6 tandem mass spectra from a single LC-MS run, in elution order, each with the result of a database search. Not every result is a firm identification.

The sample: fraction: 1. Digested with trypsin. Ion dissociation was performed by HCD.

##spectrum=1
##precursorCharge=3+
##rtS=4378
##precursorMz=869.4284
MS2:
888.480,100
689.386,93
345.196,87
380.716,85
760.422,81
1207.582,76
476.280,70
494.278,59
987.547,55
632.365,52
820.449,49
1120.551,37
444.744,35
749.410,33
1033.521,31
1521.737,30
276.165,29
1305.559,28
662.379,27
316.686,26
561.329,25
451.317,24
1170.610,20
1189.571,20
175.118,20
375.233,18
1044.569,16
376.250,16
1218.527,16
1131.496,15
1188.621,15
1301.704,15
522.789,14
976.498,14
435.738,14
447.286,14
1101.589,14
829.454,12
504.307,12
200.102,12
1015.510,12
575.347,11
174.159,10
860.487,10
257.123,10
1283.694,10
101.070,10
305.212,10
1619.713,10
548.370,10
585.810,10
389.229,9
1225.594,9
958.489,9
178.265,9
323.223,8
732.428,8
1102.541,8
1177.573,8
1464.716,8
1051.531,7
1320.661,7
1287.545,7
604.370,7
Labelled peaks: [(175.118, "y1"), (276.165, "y2"), (375.233, "y3"), (476.280, "y4"), (575.347, "y5"), (662.379, "y6"), (749.410, "y7"), (820.449, "y8"), (1131.496, "y11"), (1218.527, "y12"), (1305.559, "y13"), (1619.713, "y17"), (376.250, "b1"), (447.286, "b2"), (504.307, "b3"), (561.329, "b4"), (632.365, "b5"), (689.386, "b6"), (760.422, "b7"), (888.480, "b8"), (987.547, "b9"), (1044.569, "b10"), (1101.589, "b11"), (1188.621, "b12"), (1301.704, "b13"), (976.498, "y10-H3PO4"), (1033.521, "y11-H3PO4"), (1120.551, "y12-H3PO4"), (1207.582, "y13-H3PO4"), (1287.545, "y13-H2O"), (1320.661, "y14-H3PO4"), (1464.716, "y16-H3PO4"), (1521.737, "y17-H3PO4"), (1170.610, "b12-H2O"), (1283.694, "b13-H2O"), (604.370, "a5"), (732.428, "a7"), (860.487, "a8"), (200.102, "int. AQ"), (257.123, "int. GAQ"), (101.070, "imm Q"), (305.212, "intact tag")]
Candidate: [TMTpro]-AAGGAGAQVGGSISSGSS[Phospho]ASSVTVTR
Match confidence: leaning, 80%
Close rivals: [TMTpro]-AAGGAGAQVGGSISSGS[Phospho]SASSVTVTR (doubtful, 20%)

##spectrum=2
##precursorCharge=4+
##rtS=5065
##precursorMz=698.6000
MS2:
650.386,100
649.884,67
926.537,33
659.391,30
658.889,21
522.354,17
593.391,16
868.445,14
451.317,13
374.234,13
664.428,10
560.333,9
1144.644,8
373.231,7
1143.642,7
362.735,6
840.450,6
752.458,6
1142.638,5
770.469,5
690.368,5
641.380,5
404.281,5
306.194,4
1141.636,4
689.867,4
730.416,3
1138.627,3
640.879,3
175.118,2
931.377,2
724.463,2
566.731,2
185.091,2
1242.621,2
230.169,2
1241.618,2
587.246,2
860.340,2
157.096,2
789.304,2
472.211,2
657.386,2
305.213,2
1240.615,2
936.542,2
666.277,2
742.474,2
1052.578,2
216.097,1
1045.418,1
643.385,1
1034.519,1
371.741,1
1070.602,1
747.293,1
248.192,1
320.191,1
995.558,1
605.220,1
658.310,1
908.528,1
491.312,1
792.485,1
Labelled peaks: [(451.317, "y1"), (522.354, "y2"), (593.391, "y3"), (664.428, "y4"), (792.485, "y5"), (404.281, "b1"), (491.312, "b2"), (658.310, "b3"), (868.445, "b5"), (560.333, "b3-H3PO4"), (657.386, "b4-H3PO4"), (770.469, "b5-H3PO4"), (1034.519, "b7-H2O"), (1138.627, "b9-H3PO4"), (840.450, "a5"), (587.246, "int. PSPSAM[Oxidation]"), (605.220, "int. PSAM[Oxidation]SD"), (305.213, "intact tag")]
Candidate: [TMTpro]-VSS[Phospho]PLPSPSAM[Oxidation]SDAANSQAAAK[TMTpro]
Match confidence: confident, 98%
Modifications: a TMTpro tag on the N-terminus, phosphorylation on S3, oxidation on M11 and a TMTpro tag on K22; Share of listed intensity explained: 22%; Backbone bonds with an ion: 9 of 21

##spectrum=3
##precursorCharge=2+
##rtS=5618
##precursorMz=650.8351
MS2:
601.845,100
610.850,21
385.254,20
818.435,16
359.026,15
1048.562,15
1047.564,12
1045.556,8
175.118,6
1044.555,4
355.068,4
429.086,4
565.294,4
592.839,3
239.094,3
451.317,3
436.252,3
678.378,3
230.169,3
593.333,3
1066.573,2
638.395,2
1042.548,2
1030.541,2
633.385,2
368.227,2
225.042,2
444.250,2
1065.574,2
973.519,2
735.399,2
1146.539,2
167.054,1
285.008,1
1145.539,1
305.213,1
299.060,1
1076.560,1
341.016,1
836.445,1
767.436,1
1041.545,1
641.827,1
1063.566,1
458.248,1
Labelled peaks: [(175.118, "y1"), (385.254, "y3"), (436.252, "b1"), (565.294, "b2"), (678.378, "b3"), (735.399, "b4"), (368.227, "y3-NH3"), (638.395, "y6-H3PO4"), (767.436, "y7-H3PO4"), (818.435, "b5-H3PO4"), (601.845, "precursor-H3PO4++"), (641.827, "precursor-H2O++"), (305.213, "intact tag")]
Candidate: [TMTpro]-MELGT[Phospho]PLR
Match confidence: confident, 99%
Modifications: a TMTpro tag on the N-terminus and phosphorylation on T5; Share of listed intensity explained: 56%; Backbone bonds with an ion: 6 of 7

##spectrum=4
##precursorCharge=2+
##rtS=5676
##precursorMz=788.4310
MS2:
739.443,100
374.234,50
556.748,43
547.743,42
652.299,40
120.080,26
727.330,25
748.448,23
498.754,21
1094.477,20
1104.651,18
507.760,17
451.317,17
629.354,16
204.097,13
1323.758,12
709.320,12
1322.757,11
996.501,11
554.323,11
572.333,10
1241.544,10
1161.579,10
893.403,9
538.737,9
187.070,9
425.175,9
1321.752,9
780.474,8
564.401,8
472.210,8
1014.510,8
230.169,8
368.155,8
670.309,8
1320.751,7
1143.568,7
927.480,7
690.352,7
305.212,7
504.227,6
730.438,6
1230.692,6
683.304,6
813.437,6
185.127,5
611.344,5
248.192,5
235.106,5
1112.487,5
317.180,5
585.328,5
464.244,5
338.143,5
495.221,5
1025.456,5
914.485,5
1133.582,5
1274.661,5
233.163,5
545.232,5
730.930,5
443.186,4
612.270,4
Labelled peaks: [(451.317, "y1"), (564.401, "y2"), (780.474, "y4"), (1104.651, "y7"), (472.210, "b1"), (683.304, "b3"), (585.328, "b3-H3PO4"), (914.485, "b6-H3PO4"), (739.443, "precursor-H3PO4++"), (305.212, "intact tag")]
Candidate: [TMTpro]-S[Phospho]PNLSEIK[TMTpro]
Match confidence: leaning, 75%
Close rivals: another sequence or form (doubtful, 25%)

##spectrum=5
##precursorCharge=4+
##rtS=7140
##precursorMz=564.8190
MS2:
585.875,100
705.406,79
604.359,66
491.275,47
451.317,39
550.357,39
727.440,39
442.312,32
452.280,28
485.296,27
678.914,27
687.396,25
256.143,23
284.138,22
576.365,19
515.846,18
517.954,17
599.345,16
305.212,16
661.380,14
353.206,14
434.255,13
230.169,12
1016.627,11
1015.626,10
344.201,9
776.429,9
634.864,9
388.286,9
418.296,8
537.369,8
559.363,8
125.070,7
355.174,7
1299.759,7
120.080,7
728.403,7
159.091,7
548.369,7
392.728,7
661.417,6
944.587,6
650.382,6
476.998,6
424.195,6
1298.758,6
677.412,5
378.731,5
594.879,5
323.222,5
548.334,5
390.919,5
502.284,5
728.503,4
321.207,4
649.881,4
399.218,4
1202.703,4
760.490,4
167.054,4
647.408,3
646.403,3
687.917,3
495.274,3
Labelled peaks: [(451.317, "y1"), (442.312, "y2++"), (515.846, "y3++"), (599.345, "y4++"), (634.864, "y5++"), (776.429, "y7++"), (517.954, "y7+++"), (434.255, "b1"), (491.275, "b2"), (604.359, "b3"), (705.406, "b4"), (550.357, "y4-H3PO4++"), (585.875, "y5-H3PO4++"), (678.914, "y6-H3PO4++"), (727.440, "y7-H3PO4++"), (687.396, "b4-H2O"), (576.365, "a3"), (677.412, "a4"), (256.143, "int. PW-CO"), (284.138, "int. PW"), (355.174, "int. PWA"), (120.080, "imm F"), (159.091, "imm W"), (305.212, "intact tag")]
Candidate: [TMTpro]-EGITPWAS[Phospho]FK[TMTpro]K[TMTpro]
Match confidence: confident, 99%
Modifications: a TMTpro tag on the N-terminus, phosphorylation on S8, a TMTpro tag on K10 and a TMTpro tag on K11; Share of listed intensity explained: 70%; Backbone bonds with an ion: 9 of 10

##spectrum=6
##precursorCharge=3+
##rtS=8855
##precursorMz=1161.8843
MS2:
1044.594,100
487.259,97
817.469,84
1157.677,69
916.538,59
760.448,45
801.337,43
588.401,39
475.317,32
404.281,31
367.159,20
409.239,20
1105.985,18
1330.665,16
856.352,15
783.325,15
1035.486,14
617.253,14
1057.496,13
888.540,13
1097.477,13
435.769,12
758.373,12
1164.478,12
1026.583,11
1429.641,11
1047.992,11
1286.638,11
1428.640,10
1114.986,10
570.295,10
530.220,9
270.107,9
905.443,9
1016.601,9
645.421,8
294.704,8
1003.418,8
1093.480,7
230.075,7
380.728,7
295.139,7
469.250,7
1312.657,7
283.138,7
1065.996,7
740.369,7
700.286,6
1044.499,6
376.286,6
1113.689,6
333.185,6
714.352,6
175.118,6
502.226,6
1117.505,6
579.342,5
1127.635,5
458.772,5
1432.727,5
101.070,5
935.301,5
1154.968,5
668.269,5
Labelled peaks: [(175.118, "y1"), (333.185, "y3"), (487.259, "y5"), (668.269, "y6"), (856.352, "y8"), (1003.418, "y9"), (1428.640, "y14"), (404.281, "b1"), (475.317, "b2"), (588.401, "b3"), (645.421, "b4"), (760.448, "b5"), (817.469, "b6"), (916.538, "b7"), (1044.594, "b8"), (1157.677, "b9"), (469.250, "y5-H2O"), (570.295, "y6-H3PO4"), (758.373, "y8-H3PO4"), (905.443, "y9-H3PO4"), (1330.665, "y14-H3PO4"), (1114.986, "y22-H3PO4++"), (1154.968, "y22-H2O++"), (1026.583, "b8-H2O"), (376.286, "a1"), (888.540, "a7"), (1016.601, "a8"), (230.075, "int. GDG"), (270.107, "int. PGD"), (367.159, "int. PPGD"), (530.220, "int. PPGDY"), (617.253, "int. PPGDYS"), (101.070, "imm Q"), (1429.641, "y14 isotope")]
Candidate: [TMTpro]-VALGDGVQLPPGDYSTT[Phospho]PGGTLFSTT[Phospho]PGGTR
Match confidence: tentative, 45%
Close rivals: [TMTpro]-VALGDGVQLPPGDYS[Phospho]TTPGGTLFSTT[Phospho]PGGTR (doubtful, 20%); [TMTpro]-VALGDGVQLPPGDY[Phospho]STTPGGTLFSTT[Phospho]PGGTR (doubtful, 20%); [TMTpro]-VALGDGVQLPPGDYST[Phospho]TPGGTLFSTT[Phospho]PGGTR (doubtful, 10%)